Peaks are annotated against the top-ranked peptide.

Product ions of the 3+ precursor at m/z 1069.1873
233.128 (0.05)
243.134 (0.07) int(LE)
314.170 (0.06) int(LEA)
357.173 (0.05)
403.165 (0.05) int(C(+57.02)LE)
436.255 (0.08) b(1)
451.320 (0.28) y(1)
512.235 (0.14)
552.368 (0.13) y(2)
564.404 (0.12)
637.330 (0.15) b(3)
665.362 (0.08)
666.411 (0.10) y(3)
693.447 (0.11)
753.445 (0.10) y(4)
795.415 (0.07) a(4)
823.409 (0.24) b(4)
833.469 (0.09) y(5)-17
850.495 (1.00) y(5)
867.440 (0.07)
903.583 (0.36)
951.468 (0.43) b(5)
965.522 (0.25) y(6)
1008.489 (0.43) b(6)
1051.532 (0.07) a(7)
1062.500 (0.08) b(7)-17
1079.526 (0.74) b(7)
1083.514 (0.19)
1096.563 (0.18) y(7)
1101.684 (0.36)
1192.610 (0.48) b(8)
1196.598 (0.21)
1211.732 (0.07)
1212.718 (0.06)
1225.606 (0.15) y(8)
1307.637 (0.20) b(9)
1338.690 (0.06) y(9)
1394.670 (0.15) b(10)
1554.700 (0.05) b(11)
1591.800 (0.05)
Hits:
1. (+304.21)-MSNWQGAIDSC(+57.02)LEALEMDPSNTK(+304.21) 0.99
Calculated mass: 3204.5387 Da; Share of listed intensity explained: 75%; Observed mass: 3204.540 Da

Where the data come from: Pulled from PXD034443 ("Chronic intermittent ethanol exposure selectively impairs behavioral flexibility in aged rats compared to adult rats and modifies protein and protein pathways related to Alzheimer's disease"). Species: Rattus norvegicus. Recorded for this sample: material: hippocampus; time: young adult (8 weeks old at start); tmt mix: ethanol gavage and water gavage rats; fraction: 23. Enzyme used for proteolysis: trypsin. The peptides were measured on Q Exactive HF.